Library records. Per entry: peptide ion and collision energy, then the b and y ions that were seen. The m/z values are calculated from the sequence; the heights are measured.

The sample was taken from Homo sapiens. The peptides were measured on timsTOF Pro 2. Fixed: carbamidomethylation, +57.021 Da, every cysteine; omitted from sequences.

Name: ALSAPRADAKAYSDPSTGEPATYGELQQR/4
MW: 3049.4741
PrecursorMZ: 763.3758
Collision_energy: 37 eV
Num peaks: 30
303.178 62 y_2
431.236 49 y_3
440.250 54 b_5
447.227 13 y_7 2+
491.277 40 b_10 2+
497.751 31 y_8 2+
544.320 62 y_4
581.796 67 y_10 2+
667.389 21 b_7
673.363 59 y_5
674.828 25 y_12 2+
709.357 50 b_14 2+
730.384 86 y_6
782.416 38 b_8
801.400 22 b_16 2+
853.453 13 b_9
880.434 67 b_18 2+
893.448 100 y_7
944.955 62 b_19 2+
981.548 63 b_10
993.482 38 b_20 2+
994.495 46 y_8
1029.000 59 b_21 2+
1052.585 24 b_11
1065.532 41 y_9
1162.585 46 y_10
1189.567 10 b_24 2+
1254.088 40 b_25 2+
1302.680 46 b_13
1417.707 26 b_14

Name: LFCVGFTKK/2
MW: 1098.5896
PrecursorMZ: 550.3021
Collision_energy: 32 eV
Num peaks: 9
261.160 32 b_2
376.255 22 y_3
421.190 23 b_3
520.259 19 b_4
523.324 36 y_4
580.345 100 y_5
679.414 56 y_6
839.444 30 y_7
986.513 8 y_8

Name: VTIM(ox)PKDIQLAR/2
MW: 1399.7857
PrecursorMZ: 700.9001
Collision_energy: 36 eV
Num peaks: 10
314.207 38 b_3
461.243 100 b_4
487.299 97 y_4
600.383 39 y_5
715.410 32 y_6
801.417 53 b_7
843.505 14 y_7
914.502 54 b_8
940.557 71 y_8
1087.593 44 y_9

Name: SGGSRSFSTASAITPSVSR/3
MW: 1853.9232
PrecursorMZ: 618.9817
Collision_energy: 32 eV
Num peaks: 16
361.219 11 y_3
445.215 28 b_5
448.251 12 y_4
469.720 85 b_10 2+
513.236 54 b_11 2+
545.299 49 y_11 2+
545.304 100 y_5
646.352 45 y_6
704.347 26 b_15 2+
759.436 35 y_7
830.473 29 y_8
867.396 52 b_9
917.505 40 y_9
938.433 12 b_10
1025.465 58 b_11
1096.502 13 b_12

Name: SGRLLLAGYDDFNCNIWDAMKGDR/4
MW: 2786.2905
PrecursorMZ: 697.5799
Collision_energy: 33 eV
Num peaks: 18
347.167 68 y_3
356.229 88 b_7 2+
489.727 100 y_8 2+
527.330 38 b_5
581.299 70 b_11 2+
603.290 40 y_10 2+
606.303 78 y_5
640.414 20 b_6
677.340 35 y_6
711.451 43 b_7
740.327 38 y_12 2+
768.473 52 b_8
792.367 17 y_7
871.375 17 y_14 2+
905.433 35 b_16 2+
1046.563 37 b_10
1074.449 75 y_18 2+
1161.590 68 b_11

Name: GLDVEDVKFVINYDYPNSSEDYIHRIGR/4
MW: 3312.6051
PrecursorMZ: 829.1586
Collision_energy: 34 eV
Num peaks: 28
286.140 52 b_3
376.238 82 y_6 2+
385.208 65 b_4
457.770 83 y_7 2+
502.258 27 b_9 2+
514.251 46 b_5
551.793 29 b_10 2+
608.335 40 b_11 2+
666.836 76 y_11 2+
723.858 13 y_12 2+
728.346 12 b_7
746.888 35 b_13 2+
772.384 70 y_13 2+
853.916 65 y_14 2+
856.441 67 b_8
911.429 100 y_15 2+
934.459 62 b_16 2+
992.961 25 y_16 2+
1003.509 26 b_9
1049.983 29 y_17 2+
1102.578 13 b_10
1106.525 55 y_18 2+
1156.059 32 y_19 2+
1215.662 24 b_11
1229.593 30 y_20 2+
1293.640 29 y_21 2+
1329.705 25 b_12
1465.209 50 y_24 2+

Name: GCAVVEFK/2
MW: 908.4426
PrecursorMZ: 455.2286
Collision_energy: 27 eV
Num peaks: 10
218.059 27 b_2
289.096 26 b_3
294.181 72 y_2
388.165 26 b_4
423.224 40 y_3
487.233 6 b_5
522.292 42 y_4
616.276 22 b_6
621.361 41 y_5
692.398 100 y_6